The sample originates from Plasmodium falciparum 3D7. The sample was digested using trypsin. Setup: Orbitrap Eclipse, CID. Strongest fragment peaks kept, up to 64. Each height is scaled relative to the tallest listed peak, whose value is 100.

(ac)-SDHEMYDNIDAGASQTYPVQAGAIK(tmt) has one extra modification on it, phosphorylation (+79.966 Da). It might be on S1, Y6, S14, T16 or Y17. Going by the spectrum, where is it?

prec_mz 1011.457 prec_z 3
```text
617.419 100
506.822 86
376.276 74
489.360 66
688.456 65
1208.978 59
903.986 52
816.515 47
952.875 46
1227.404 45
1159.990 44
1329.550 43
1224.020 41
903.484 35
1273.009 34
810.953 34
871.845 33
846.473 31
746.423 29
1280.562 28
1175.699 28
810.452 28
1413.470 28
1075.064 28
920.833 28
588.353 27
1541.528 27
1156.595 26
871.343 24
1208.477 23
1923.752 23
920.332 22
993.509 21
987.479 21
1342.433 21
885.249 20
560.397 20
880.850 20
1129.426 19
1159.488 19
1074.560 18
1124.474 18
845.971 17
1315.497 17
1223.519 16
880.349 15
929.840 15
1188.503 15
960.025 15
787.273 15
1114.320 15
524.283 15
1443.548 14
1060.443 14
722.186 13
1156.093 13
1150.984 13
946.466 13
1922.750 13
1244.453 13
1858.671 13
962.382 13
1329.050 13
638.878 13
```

The site turns out to be S1: (ac)-S(ph)DHEMYDNIDAGASQTYPVQAGAIK(tmt). With the modification on S1 there is a fit to b5 at 722.186 and y20^2 at 1156.093; with it on Y6 there is not. Compatible with y12^2 at 746.423, y16^2 at 903.484 and b9 at 1227.404: S1. Not compatible: S14. The evidence from y12^2 at 746.423, y16^2 at 903.484 and b9 at 1227.404 fits S1 and not T16.

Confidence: near certain
Fragment matches: 617.419 y4 | 506.822 y8^2 | 376.276 y1 | 489.360 y2 | 688.456 y5 | 1208.978 b21^2 isotope | 903.986 y16^2 isotope | 816.515 y6 | 1227.404 b9 | 1159.990 b21-98^2 isotope | 1224.020 b23-98^2 isotope | 903.484 y16^2 | 810.953 y14^2 isotope | 846.473 y15^2 isotope | 746.423 y12^2 | 1175.699 y9 | 810.452 y14^2 | 1413.470 b11 | 1075.064 y19^2 isotope | 920.833 b16-18^2 isotope | 588.353 y9^2 | 1541.528 b13 | 1156.595 y20^2 isotope | 1208.477 b21^2 | 1923.752 b17-98 isotope | 920.332 b16-18^2 | 1342.433 b10 | 885.249 b6 | 560.397 y3 | 880.850 b16-98^2 isotope | 1129.426 b9-98 | 1159.488 b21-98^2 | 1074.560 y19^2 | 845.971 y15^2 | 1315.497 b11-98 | 1223.519 b23-98^2 | 880.349 b16-98^2 | 960.025 y17^2 | 787.273 b6-98 | 1114.320 b8 | 524.283 internal PVQAGA | 1443.548 b13-98 | 722.186 b5 | 1156.093 y20^2 | 1922.750 b17-98 | 1244.453 b10-98 | 1329.050 b24^2 | 638.878 y10^2